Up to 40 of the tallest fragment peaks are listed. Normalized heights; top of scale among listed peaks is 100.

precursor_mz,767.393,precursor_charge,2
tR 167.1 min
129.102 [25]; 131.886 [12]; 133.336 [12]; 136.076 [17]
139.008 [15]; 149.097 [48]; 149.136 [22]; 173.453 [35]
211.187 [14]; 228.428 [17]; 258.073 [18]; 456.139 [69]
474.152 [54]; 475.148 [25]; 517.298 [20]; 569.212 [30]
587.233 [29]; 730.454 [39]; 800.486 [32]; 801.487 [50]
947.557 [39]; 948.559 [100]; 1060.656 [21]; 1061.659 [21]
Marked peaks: 517.298: y5+, 800.486: y8+ +ALV, 947.557: y9+ +F, 1060.656: y10+ +L, 258.073: b3+ +(fo)-GGD, 474.152: b5+ +DT, 587.233: b6+ +L, 129.102: y1-H2O+, 456.139: b5-H2O+, 569.212: b6-H2O+, 1061.659: y10+ iso1
ID: (fo)-GGDDTLFALVDGVVK [0.40]
Neutral mass: 1532.771 Da

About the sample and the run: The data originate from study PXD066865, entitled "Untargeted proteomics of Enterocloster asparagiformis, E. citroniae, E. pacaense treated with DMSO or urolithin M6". Sample conditions: material: cell lysate; treatment: vehicle (DMSO); time: 4 h. Digestion: trypsin. MS/MS acquired on Orbitrap Fusion.